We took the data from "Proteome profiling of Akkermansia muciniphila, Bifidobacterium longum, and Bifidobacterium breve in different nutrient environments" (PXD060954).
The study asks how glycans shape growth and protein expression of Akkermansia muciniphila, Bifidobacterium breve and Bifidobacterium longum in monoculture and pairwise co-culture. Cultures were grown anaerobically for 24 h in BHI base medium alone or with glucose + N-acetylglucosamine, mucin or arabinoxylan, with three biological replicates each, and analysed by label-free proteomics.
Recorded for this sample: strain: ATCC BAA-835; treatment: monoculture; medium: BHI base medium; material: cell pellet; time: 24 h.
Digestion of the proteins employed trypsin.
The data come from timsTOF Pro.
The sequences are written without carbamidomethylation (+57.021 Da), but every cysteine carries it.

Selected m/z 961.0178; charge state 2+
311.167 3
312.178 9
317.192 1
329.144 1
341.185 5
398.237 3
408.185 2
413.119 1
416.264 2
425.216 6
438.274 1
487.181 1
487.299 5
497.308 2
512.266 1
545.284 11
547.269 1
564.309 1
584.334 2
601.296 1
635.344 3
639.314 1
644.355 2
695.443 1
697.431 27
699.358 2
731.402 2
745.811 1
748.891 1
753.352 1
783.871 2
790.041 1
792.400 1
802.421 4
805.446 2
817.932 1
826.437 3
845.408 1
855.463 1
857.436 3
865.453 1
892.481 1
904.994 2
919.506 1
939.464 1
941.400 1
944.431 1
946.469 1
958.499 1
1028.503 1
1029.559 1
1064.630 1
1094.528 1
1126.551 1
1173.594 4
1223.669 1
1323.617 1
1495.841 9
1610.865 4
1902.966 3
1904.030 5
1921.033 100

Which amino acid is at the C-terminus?
Arginine (R)

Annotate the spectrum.
317.192 y3; 545.284 y5; 644.355 y6; 802.421 y8; 958.499 y10; 1029.559 y11; 1173.594 y13; 1610.865 y17; 855.463 y18++; 311.167 b3; 425.216 b4; 635.344 b6; 805.446 b8; 892.481 b9; 408.185 b4-NH3; 731.402 b7-NH3

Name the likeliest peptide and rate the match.
NPVNPLIGSAGVSAVPMAAR (confidence 99%)
Further peaks fit a co-eluting peptide: VGIQVSDASGNPVPLAQLR, charge 2, m/z 961.03; its peaks: 398.237 b4; 487.299 y4; 497.308 b5; 584.334 b6; 697.431 y6; 699.358 b7; 857.436 b9